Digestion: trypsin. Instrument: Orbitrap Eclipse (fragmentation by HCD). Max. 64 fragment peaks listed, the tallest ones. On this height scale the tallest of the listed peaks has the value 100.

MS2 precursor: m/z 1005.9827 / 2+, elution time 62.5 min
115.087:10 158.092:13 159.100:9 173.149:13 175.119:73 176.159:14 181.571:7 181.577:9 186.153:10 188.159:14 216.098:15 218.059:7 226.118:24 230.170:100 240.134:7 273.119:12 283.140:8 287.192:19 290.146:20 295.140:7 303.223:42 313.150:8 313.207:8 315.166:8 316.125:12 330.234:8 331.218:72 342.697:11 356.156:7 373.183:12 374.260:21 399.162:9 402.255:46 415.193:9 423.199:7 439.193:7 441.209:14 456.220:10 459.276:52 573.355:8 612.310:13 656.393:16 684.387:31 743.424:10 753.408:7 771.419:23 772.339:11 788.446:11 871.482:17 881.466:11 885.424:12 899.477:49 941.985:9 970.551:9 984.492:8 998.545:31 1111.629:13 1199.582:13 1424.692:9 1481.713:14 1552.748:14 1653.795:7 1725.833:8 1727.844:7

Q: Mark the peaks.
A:
y1 +R	175.119
y2 +D	290.146
b1 +(tmt)-T	331.218
b2 +A	402.255
b3 +G	459.276
b5 +PQ	684.387
b6 +S	771.419
b7 +Q	899.477
b8 +V	998.545
b9 +L	1111.629
y1-NH3	158.092
y2-NH3	273.119
y3-CH4SO	373.183
b6-H2O	753.408
b7-H2O	881.466
a1	303.223
a2	374.260
a5	656.393
a6	743.424
a7	871.482
a8	970.551
internal QS	216.098
internal C(cam)G	218.059
internal PQ	226.118
internal GPQ	283.140
internal PQS-H2O	295.140
internal PQS	313.150
internal SQV	315.166
internal PQSQ	441.209
tag ion	230.170

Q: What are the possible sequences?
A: (tmt)-TAGPQSQVLC(cam)GVM(ox)M(ox)DR (0.99)

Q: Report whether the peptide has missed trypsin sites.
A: None were missed.